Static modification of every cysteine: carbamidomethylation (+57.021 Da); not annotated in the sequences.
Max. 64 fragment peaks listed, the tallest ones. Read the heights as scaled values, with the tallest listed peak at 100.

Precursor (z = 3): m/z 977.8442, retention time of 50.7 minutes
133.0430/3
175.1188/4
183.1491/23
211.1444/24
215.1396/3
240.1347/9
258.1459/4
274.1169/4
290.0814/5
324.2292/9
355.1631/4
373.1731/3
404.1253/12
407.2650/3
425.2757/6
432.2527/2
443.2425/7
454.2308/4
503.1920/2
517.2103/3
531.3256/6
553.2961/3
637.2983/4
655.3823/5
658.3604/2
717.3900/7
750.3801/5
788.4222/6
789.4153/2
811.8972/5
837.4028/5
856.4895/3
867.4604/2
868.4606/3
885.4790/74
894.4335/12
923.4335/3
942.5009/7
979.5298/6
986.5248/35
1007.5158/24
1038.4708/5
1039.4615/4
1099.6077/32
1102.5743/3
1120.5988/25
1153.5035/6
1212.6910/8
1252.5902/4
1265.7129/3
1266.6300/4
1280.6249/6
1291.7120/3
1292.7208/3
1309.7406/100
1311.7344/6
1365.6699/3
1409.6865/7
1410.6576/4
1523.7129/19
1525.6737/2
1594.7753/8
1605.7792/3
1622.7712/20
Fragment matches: 175.1188 is y1 +R, 432.2527 is y4 +VAS, 531.3256 is y5 +V, 717.3900 is y7 +GE, 788.4222 is y8 +A, 885.4790 is y9 +P, 443.2425 is y9 2+, 986.5248 is y10 +T, 1099.6077 is y11 +I, 1212.6910 is y12 +I, 1309.7406 is y13 +P, 655.3823 is y13 2+, 258.1459 is b3 +GTV, 837.4028 is b8, 894.4335 is b9 +G, 1007.5158 is b10 +I, 1120.5988 is b11 +I, 1280.6249 is b12 +C, 1409.6865 is b13 +E, 1523.7129 is b14 +N, 1622.7712 is b15 +V, 811.8972 is b15 2+, 867.4604 is y9-H2O, 868.4606 is y9-NH3, 1292.7208 is y13-NH3, 240.1347 is b3-H2O, 1102.5743 is b11-H2O, 1605.7792 is b15-NH3, 183.1491 is internal-PI-CO, 211.1444 is internal-PI, 215.1396 is internal-IT, 290.0814 is internal-CE, 324.2292 is internal-PII, 355.1631 is internal-PAGE, 404.1253 is internal-CEN, 425.2757 is internal-PIIT, 454.2308 is internal-PAGEV, 503.1920 is internal-CENV, 517.2103 is internal-ICEN, 553.2961 is internal-PAGEVV, 133.0430 is Imm-C(cam)
Match: GTVIDVDHGIICENVPIITPAGEVVASR 98%
Formula: C127H211N35O42S | Share of listed intensity explained: 85% | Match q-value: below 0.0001 | From protein: ATP-binding cassette sub-family D member 2 (Abcd2, Q61285) | Position in protein: 470-497 | Organism: Mus musculus | Measured neutral mass: 2930.511 Da | Order taken from the database: G1-V3, I4-H8, G22-E23, V25-S27

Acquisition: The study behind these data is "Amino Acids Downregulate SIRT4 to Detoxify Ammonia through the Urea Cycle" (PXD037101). Species of origin: Mus musculus. The sample: material: liver; extract: carbamyl-lysine peptide immunoenrichment. Cleavage enzyme: trypsin. Precursors were fragmented using HCD; instrument: Orbitrap Fusion Lumos.